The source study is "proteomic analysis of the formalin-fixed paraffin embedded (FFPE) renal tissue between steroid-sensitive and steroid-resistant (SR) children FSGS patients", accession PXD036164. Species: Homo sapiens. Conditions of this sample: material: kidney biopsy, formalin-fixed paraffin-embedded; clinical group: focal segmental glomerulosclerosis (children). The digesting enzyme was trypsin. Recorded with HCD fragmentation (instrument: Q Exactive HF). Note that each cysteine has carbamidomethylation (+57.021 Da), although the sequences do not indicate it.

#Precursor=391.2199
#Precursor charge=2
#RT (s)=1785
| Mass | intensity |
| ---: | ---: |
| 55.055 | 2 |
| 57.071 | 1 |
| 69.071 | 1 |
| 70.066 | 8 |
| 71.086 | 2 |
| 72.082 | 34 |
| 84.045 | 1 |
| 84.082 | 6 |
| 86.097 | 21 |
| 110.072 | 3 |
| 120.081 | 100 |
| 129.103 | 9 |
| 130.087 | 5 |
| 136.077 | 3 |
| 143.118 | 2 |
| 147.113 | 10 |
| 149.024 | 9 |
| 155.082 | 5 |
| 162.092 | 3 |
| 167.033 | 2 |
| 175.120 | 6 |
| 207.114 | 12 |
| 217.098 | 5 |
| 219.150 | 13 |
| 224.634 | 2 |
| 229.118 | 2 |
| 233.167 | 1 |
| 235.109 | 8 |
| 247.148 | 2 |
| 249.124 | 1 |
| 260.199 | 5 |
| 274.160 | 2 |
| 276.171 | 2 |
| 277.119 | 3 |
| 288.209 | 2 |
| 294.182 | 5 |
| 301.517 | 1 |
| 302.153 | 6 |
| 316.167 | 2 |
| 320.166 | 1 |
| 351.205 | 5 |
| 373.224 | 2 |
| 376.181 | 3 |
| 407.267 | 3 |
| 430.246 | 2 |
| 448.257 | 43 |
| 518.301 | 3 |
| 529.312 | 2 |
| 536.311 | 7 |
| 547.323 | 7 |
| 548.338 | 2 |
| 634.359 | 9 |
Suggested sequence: FSVPGFK
Posterior probability: 0.99
Mods: none
Molecular formula: C39H56N8O9
Calculated mass: 780.4170 Da
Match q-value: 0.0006
Protein match: Neuroblast differentiation-associated protein AHNAK (AHNAK, Q09666)
Position in protein: 757-763
Residues the ladder does not order: none
Peak assignments:
m/z 147.113: y1
m/z 294.182: y2
m/z 351.205: y3
m/z 448.257: y4
m/z 224.634: y4^2+
m/z 547.323: y5
m/z 634.359: y6
m/z 235.109: b2
m/z 129.103: y1-H2O
m/z 130.087: y1-NH3
m/z 276.171: y2-H2O
m/z 430.246: y4-H2O
m/z 217.098: b2-H2O
m/z 316.167: b3-H2O
m/z 207.114: a2
m/z 155.082: PG internal
m/z 302.153: PGF internal
m/z 70.066: Imm-P
m/z 72.082: Imm-V
m/z 84.082: Imm-K-NH3
m/z 120.081: Imm-F